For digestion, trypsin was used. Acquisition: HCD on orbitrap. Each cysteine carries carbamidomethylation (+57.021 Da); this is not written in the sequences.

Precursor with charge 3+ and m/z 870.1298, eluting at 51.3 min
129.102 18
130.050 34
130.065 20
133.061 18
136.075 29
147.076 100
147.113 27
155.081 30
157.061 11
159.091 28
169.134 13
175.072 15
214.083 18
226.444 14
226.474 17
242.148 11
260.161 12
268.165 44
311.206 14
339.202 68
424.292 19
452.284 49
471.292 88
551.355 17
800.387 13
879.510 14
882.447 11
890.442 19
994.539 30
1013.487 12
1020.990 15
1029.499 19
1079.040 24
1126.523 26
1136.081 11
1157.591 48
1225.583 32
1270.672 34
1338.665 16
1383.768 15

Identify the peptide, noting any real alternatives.
PGLAIVESDEDVLLYDTGHIPGAVK 0.90

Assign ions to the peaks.
147.113 [y1], 471.292 [y5], 879.510 [y9], 994.539 [y10], 1157.591 [y11], 1270.672 [y12], 1383.768 [y13], 1029.499 [y19^2], 1079.040 [y20^2], 155.081 [b2], 268.165 [b3], 339.202 [b4], 452.284 [b5], 551.355 [b6], 882.447 [b9], 1126.523 [b11], 1225.583 [b12], 1338.665 [b13], 129.102 [y1-H2O], 1020.990 [y19-NH3^2], 311.206 [a4], 424.292 [a5], 242.148 [internal-GLA], 136.075 [Y immonium]

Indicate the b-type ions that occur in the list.
b2, b3, b4, b5, b6, b9, b11, b12 and b13.

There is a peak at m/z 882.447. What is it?
m/z 882.447: b9, the first 9 residues (PGLAIVESD), charge 1+.

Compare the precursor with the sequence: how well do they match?
The theoretical m/z is 870.1217, which gives an error of +9.3 ppm.

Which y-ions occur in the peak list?
y1, y5, y9, y10, y11, y12, y13, y19 and y20.